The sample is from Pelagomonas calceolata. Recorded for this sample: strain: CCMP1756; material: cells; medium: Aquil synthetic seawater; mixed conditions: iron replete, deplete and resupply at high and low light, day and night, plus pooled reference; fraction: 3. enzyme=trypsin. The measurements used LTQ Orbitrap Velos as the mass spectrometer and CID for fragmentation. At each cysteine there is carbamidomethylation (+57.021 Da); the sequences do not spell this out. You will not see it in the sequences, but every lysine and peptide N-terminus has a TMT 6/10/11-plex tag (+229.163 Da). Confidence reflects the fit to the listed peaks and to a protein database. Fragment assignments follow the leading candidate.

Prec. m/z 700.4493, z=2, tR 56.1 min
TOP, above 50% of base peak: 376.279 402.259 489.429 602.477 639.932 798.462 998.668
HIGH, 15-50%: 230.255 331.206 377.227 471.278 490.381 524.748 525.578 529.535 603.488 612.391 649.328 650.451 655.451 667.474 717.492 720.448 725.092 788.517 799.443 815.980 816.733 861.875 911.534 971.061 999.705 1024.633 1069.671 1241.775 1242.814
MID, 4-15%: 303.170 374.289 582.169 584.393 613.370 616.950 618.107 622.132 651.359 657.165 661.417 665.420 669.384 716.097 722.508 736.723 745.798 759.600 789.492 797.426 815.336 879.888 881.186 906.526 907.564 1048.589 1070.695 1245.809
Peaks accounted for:
376.279 y1
998.668 y7
798.462 b6
402.259 b2
331.206 b1
788.517 y5
612.391 b4
1024.633 b8
717.492 y4
911.534 b7
1069.671 y8
665.420 b5-H2O
Match: TAPIADIIK - 0.99
Modified residues: only the fixed ones
Calculated monoisotopic mass: 1398.8852 Da
Mass error: -0.8 ppm
Bonds covered: 7 of 8
Protein's organism: Pelagomonas calceolata
Order not shown by the fragments: P3-I4